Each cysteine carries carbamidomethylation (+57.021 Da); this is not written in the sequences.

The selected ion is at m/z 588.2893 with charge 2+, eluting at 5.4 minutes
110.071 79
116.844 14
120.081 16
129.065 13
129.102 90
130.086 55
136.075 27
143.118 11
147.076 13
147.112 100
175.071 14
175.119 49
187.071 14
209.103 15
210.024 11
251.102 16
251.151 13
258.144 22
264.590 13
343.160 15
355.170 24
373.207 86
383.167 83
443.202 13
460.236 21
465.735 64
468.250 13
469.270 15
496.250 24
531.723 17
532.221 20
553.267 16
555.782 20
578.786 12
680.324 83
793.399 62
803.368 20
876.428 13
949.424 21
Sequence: SSAHIGYSPEK
Est. probability: 99%
PTMs: none
Molecular formula: C51H78N14O18
Calculated mass: 1174.5619 Da
Error: +1.9 ppm
Bonds covered: 8 of 10
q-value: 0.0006
From protein: Poly [ADP-ribose] polymerase (DDB_G0286613, Q54LJ4)
Protein's organism: Dictyostelium discoideum
Residues the ladder does not order: P9-E10
Peak annotations: 110.071 imm H, 129.102 y_1-H2O+, 130.086 y_1-NH3+, 136.075 imm Y, 147.076 a_2+, 147.112 y_1+, 175.071 b_2+, 209.103 internal AH, 251.102 internal YS, 251.151 internal HI, 258.144 y_2-H2O+, 355.170 a_4+, 373.207 y_3+, 383.167 b_4+, 460.236 y_4+, 465.735 y_8++, 496.250 b_5+, 553.267 b_6+, 680.324 y_6+, 793.399 y_7+, 803.368 b_8+

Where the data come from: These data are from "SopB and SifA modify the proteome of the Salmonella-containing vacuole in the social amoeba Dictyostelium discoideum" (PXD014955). Species in the dataset: Dictyostelium discoideum and Salmonella enterica subsp. enterica serovar Typhimurium str. 14028S. Experimental condition: fraction: gel slice 1. The peptides result from digestion with trypsin. Acquired on Q Exactive with HCD.